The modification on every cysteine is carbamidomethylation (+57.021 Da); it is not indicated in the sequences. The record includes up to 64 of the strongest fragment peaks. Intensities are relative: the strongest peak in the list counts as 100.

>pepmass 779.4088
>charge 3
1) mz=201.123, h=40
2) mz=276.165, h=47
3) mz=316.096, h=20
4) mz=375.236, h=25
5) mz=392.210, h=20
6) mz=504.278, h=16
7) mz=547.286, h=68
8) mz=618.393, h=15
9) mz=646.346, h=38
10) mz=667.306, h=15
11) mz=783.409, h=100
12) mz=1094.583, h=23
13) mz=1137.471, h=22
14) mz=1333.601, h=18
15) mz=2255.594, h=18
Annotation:
b2	201.123
y3	375.236
y7²⁺	392.210
y5	547.286
y6	646.346
y7	783.409
y10	1094.583
Proposed sequence: SIEAEQLKDDLPTIHVGDTVR
How sure: probable, 90%
Formula: C100H166N28O36; Theoretical neutral mass: 2335.2020 Da; Bonds covered: 6 of 20; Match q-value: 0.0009; Protein: Large ribosomal subunit protein bL19 (rplS, B1XJH5); Order taken from the database: S1-I2, E3-L11, P12-I14, G17-D18, T19-R21

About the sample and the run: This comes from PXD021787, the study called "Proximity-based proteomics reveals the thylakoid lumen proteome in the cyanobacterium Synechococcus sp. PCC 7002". Species in the dataset: Synechococcus sp. and Picosynechococcus sp. PCC 7002. The proteins underwent trypsin digestion. For these measurements the instrument was Q Exactive HF-X. The software merged each recognised isotope cluster into one peak at charge 1.